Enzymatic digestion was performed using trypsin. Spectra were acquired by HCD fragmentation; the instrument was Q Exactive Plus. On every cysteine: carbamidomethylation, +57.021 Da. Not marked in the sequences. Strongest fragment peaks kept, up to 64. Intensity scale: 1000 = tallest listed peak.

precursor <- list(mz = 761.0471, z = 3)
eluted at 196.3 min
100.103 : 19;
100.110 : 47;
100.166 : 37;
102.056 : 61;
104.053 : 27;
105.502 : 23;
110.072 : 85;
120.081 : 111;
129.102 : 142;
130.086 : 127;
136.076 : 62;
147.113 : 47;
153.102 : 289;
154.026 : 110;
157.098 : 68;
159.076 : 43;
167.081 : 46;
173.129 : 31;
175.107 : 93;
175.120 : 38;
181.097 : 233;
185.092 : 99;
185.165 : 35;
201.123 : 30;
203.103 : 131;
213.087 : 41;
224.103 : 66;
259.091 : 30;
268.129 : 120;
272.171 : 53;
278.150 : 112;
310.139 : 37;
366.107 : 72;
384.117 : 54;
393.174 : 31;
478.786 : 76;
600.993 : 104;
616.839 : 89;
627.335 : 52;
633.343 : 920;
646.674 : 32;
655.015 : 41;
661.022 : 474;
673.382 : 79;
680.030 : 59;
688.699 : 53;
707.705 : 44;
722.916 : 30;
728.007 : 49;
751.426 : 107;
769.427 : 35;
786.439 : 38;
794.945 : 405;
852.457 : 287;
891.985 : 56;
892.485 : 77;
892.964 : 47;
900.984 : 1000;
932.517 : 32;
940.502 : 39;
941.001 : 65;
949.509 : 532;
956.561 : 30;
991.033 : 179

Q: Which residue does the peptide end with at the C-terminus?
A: It is arginine (R).

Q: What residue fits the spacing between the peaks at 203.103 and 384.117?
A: For a gap of 181.014, the match is threonine (T) with phosphorylation, with residue mass 181.014.

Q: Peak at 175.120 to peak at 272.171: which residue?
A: Here the gap is 97.051, a match for proline (P) with its residue mass of 97.053.

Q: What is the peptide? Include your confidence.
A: TTT[+79.9663]PPDSGVLFEGLGISTRPR, confident

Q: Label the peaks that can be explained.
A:
- 102.056: imm(E)
- 120.081: imm(F)
- 129.102: int GV-CO
- 157.098: int GV
- 173.129: int IS-CO
- 175.107: a2
- 175.120: y1
- 185.092: b2-H2O
- 201.123: int IS
- 203.103: b2
- 213.087: int PD
- 272.171: y2
- 310.139: int PPD
- 366.107: b3-H2O
- 384.117: b3
- 478.786: y9++
- 616.839: y11++
- 633.343: y18+++
- 673.382: y12++
- 722.916: y13++
- 751.426: y14++
- 769.427: y7-NH3
- 794.945: y15++
- 852.457: y16++
- 891.985: y17-H2O++
- 892.485: y17-H2O++ iso1
- 900.984: y17++
- 940.502: y18-H2O++
- 941.001: y18-NH3++
- 949.509: y18++
- 956.561: y9
- 991.033: y19-H3PO4++